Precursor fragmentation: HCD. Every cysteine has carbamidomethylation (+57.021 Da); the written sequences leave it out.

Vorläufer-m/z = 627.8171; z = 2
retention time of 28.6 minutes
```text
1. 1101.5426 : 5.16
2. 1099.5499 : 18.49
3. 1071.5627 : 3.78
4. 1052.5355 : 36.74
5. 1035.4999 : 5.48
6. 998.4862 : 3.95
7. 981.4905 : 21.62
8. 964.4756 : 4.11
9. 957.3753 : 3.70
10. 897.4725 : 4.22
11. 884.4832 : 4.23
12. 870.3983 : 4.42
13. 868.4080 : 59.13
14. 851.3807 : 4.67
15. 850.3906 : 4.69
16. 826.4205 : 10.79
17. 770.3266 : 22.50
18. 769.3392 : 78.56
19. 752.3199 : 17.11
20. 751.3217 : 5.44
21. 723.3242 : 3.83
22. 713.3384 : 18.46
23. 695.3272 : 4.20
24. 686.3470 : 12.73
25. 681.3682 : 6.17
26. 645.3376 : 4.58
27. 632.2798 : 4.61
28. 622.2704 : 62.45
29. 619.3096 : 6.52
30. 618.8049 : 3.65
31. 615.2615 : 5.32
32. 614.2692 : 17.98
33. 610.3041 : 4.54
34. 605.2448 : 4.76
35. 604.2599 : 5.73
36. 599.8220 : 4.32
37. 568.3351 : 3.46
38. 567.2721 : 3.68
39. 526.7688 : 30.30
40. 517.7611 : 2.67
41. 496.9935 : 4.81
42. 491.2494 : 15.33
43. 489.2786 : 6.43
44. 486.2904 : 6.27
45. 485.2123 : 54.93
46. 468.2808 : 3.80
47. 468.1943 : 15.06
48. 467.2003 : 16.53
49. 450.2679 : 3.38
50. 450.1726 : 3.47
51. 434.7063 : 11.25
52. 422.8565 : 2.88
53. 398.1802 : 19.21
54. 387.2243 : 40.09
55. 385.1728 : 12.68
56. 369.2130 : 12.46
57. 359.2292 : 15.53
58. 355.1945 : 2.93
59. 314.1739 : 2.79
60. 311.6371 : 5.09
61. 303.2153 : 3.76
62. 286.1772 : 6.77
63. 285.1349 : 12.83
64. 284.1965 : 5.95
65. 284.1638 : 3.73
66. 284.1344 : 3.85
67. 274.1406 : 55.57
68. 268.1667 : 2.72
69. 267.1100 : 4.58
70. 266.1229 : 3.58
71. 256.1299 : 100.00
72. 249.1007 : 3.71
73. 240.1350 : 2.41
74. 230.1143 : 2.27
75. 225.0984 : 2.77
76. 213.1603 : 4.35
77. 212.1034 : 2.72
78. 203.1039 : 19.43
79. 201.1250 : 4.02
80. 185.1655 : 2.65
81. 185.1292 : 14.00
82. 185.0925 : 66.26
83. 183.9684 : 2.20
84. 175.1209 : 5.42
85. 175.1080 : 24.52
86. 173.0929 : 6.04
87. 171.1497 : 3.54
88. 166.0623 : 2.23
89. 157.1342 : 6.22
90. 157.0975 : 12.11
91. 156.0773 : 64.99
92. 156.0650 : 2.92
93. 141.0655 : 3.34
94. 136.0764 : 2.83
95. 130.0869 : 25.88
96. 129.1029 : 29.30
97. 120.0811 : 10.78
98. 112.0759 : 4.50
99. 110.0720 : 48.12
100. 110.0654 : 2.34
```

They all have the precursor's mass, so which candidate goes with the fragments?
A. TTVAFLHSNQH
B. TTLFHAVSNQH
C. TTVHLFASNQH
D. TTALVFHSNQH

Choose D, TTALVFHSNQH.

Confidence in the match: 99%
Fragment assignments:
m/z 156.08: y1
m/z 284.13: y2
m/z 398.18: y3
m/z 485.21: y4
m/z 622.27: y5
m/z 311.64: y5^2+
m/z 769.34: y6
m/z 385.17: y6^2+
m/z 868.41: y7
m/z 434.71: y7^2+
m/z 981.49: y8
m/z 491.25: y8^2+
m/z 1052.54: y9
m/z 526.77: y9^2+
m/z 203.10: b2
m/z 274.14: b3
m/z 387.22: b4
m/z 486.29: b5
m/z 1099.55: b10
m/z 266.12: y2-H2O
m/z 267.11: y2-NH3
m/z 467.20: y4-H2O
m/z 604.26: y5-H2O
m/z 605.24: y5-NH3
m/z 751.32: y6-H2O
m/z 752.32: y6-NH3
m/z 850.39: y7-H2O
m/z 851.38: y7-NH3
m/z 964.48: y8-NH3
m/z 1035.50: y9-NH3
m/z 517.76: y9-H2O^2+
m/z 185.09: b2-H2O
m/z 256.13: b3-H2O
m/z 369.21: b4-H2O
m/z 468.28: b5-H2O
m/z 175.11: a2
m/z 359.23: a4
m/z 1071.56: a10
m/z 618.80: p-H2O^2+
m/z 619.31: p-NH3^2+
m/z 157.13: AL-CO internal
m/z 173.09: TA internal
m/z 185.13: AL internal
m/z 185.17: LV-CO internal
m/z 213.16: LV internal
m/z 225.10: HS internal
m/z 268.17: TAL-H2O internal
m/z 284.20: ALV internal
m/z 285.13: FH internal
m/z 286.18: TAL internal
m/z 110.07: immonium H
m/z 120.08: immonium F